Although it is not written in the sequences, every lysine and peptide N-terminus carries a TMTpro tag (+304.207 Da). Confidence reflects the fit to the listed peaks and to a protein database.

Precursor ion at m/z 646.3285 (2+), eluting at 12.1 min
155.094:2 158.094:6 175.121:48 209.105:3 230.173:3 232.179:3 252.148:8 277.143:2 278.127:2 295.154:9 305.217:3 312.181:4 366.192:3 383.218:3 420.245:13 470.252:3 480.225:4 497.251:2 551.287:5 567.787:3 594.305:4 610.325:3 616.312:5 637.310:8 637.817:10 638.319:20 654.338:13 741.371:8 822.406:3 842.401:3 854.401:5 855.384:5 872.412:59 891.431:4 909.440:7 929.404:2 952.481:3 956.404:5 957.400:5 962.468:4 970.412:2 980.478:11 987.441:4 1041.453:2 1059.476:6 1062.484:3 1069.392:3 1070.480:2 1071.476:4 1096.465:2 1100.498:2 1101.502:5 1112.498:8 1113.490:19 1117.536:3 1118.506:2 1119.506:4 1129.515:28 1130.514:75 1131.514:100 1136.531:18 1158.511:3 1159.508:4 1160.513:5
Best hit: DMSPSSAHR
How sure: high
Chemical formula: C46[13C]7H87N15[15N]2O18S | Precursor mass error: +8.8 ppm | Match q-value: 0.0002 | Protein: Netrin-G2 (Ntng2, Q8R4F1) | Measured neutral mass: 1290.642 Da
Assigned peaks: y_1-NH3 = 158.094 | y_1 = 175.121 | int. AH = 209.105 | y_2-NH3 = 295.154 | tag ion = 305.217 | y_2 = 312.181 | y_3-NH3 = 366.192 | y_3 = 383.218 | b_1 = 420.245 | y_4 = 470.252 | int. PSSAH = 480.225 | b_2 = 551.287 | a_3 = 610.325 | y_6-NH3 = 637.310 | p-NH3++ = 637.817 | b_3 = 638.319 | y_6 = 654.338 | y_7 = 741.371 | b_5 = 822.406 | y_8-H2O = 854.401 | y_8-NH3 = 855.384 | y_8 = 872.412 | b_6-H2O = 891.431 | b_6 = 909.440 | a_7 = 952.481 | b_7-H2O = 962.468 | b_7 = 980.478 | b_8 = 1117.536

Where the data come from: Sample species: Mus musculus. Neocortex tissue fractions run on short gels, in-gel trypsin digestion, TMT 18-plex labelling, pooling, basic pH reverse phase fractionation, nano C18 LC-MS/MS (90 min gradient) in data-dependent HCD mode on an Orbitrap. Conditions of this sample: run type: fraction series; material: neocortex; fraction: basic pH fraction 42. Proteolysis: trypsin. Instrument used: Orbitrap Exploris 480. Fragmentation used: HCD.